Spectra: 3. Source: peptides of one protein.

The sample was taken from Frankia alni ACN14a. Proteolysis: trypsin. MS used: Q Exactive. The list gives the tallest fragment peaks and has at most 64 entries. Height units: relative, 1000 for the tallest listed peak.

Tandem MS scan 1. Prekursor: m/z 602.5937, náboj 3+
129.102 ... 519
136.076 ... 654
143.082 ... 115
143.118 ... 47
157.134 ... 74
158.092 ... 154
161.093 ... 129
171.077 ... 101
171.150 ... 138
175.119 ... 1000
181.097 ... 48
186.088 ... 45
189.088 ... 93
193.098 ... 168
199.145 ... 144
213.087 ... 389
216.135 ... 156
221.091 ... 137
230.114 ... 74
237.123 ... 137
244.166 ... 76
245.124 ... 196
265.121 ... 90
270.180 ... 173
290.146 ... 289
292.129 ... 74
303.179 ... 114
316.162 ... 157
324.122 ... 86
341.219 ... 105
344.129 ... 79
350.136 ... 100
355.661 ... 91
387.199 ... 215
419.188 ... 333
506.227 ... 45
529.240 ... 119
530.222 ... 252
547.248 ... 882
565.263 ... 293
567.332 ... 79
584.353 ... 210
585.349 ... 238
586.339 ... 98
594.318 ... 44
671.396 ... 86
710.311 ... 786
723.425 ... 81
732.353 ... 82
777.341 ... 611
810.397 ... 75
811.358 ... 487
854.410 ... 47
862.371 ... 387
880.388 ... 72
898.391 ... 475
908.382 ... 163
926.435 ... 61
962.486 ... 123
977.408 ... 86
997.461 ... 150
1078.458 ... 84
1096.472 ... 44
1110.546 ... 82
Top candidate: SKGYEPDMSTYQEDR
P(correct): 98%
Fragment annotation: 136.076 Imm-Y, 158.092 y1-NH3, 161.093 ST-CO internal, 171.077 ST-H2O internal, 175.119 y1, 189.088 ST internal, 193.098 GY-CO internal, 213.087 PD internal, 216.135 b2, 221.091 GY internal, 265.121 y4-H2O(2+), 290.146 y2, 292.129 YQ internal, 344.129 PDM internal, 350.136 GYE internal, 355.661 y5(2+), 419.188 y3, 529.240 y4-H2O, 530.222 y4-NH3, 547.248 y4, 565.263 b5, 710.311 y5, 777.341 b7, 811.358 y6, 880.388 y7-H2O, 898.391 y7, 908.382 b8, 977.408 b9-H2O, 1078.458 b10-H2O, 1096.472 b10

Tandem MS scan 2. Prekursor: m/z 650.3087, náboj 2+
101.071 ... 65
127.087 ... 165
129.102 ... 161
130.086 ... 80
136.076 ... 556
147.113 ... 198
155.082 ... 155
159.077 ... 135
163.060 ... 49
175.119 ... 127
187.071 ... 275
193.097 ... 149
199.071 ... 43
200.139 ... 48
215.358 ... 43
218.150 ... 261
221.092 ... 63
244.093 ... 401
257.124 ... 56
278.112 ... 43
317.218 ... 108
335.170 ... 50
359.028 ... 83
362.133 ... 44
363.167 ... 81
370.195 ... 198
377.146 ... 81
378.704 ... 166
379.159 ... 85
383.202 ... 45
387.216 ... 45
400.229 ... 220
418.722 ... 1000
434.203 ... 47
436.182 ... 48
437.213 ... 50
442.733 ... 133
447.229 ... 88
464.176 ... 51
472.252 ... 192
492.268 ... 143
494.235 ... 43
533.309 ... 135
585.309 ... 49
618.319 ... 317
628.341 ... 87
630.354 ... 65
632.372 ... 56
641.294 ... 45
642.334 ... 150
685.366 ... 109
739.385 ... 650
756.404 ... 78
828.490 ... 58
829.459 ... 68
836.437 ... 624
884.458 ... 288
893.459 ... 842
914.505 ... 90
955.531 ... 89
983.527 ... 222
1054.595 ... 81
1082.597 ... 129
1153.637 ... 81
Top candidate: DAGYGPPGGQPQR
P(correct): 99%
Fragment annotation: 101.071 Imm-Q, 127.087 GP-CO internal, 136.076 Imm-Y, 155.082 GP internal, 159.077 a2, 175.119 y1, 187.071 b2, 193.097 GY-CO internal, 221.092 GY internal, 244.093 b3, 278.112 GYG internal, 370.195 y7(2+), 383.202 y3-NH3, 400.229 y3, 418.722 y8(2+), 436.182 a5, 437.213 PPGGQ internal, 447.229 y9(2+), 464.176 b5, 585.309 y5, 642.334 y6, 739.385 y7, 836.437 y8, 893.459 y9
Probably mixed in: RVTDGVGAQVVAK, charge 2, m/z 650.37; its peaks: 147.113 y1, 218.150 y2, 317.218 y3, 472.252 b4, 628.341 b6, 685.366 b7, 756.404 b8, 828.490 y9, 884.458 b9, 983.527 b10, 1082.597 b11, 1153.637 b12

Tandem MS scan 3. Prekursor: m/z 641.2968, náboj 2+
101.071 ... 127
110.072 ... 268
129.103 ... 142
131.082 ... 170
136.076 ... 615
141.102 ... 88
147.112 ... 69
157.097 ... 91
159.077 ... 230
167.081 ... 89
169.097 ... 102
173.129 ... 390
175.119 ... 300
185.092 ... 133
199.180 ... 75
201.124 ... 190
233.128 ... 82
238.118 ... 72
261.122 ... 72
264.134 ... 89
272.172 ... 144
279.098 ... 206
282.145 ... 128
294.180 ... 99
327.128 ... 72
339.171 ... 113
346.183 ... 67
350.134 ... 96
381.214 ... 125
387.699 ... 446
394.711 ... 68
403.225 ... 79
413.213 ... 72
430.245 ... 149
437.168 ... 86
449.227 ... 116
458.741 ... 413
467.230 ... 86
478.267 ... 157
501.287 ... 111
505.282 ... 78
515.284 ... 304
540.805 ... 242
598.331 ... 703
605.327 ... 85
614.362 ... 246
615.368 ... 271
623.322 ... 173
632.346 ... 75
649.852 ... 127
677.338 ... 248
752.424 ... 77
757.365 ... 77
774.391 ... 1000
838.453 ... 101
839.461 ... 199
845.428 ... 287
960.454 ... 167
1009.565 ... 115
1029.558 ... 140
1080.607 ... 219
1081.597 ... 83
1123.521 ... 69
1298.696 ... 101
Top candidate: SAYDAPPAYGNR
P(correct): 99%
Fragment annotation: 131.082 a2, 136.076 Imm-Y, 159.077 b2, 175.119 y1, 339.171 y6(2+), 346.183 y3, 350.134 AYD internal, 387.699 y7(2+), 437.168 b4, 677.338 y6, 757.365 y7-NH3, 774.391 y7, 845.428 y8, 960.454 y9, 1123.521 y10

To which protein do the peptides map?
non-specific serine/threonine protein kinase (FRAAL4415, Q0RHH0).

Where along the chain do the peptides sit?
DAGYGPPGGQPQR (305-317), SAYDAPPAYGNR (332-343), SKGYEPDMSTYQEDR (540-554).

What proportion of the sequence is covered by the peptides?
The peptides cover 40 of the 654 residues, i.e. 6%.